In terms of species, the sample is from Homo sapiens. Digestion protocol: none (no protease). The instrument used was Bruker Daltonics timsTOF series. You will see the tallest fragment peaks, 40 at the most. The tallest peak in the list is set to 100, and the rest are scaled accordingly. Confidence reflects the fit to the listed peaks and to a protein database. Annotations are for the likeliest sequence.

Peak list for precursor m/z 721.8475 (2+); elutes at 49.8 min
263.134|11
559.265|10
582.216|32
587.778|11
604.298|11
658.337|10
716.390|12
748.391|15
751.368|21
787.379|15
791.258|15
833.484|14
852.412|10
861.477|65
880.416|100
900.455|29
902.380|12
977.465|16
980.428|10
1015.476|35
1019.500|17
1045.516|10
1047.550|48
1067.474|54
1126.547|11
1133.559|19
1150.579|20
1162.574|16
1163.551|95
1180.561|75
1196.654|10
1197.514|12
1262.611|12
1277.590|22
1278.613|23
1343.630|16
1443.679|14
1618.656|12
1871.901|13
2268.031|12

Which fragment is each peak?
263.13 b2+, 582.22 y4+, 748.39 b6+, 833.48 a7+, 861.48 b7+, 980.43 y7+, 1047.55 b8+, 1067.47 y8+, 1162.57 b9+, 1163.55 y9-NH3+, 1180.56 y9+, 1277.59 b10+, 1278.61 b10+ M+1, 1343.63 y10+

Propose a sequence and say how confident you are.
VYISRELWDDF (almost certain)

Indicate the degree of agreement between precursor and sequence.
The deviation from the calculated m/z of 721.8512 is -5.1 ppm.

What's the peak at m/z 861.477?
Identity of m/z 861.477: b7+ - the first 7 residues (VYISREL), charge 1+.

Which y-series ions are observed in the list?
y4, y7, y8, y9 and y10.

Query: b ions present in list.
b2, b6, b7, b8, b9 and b10.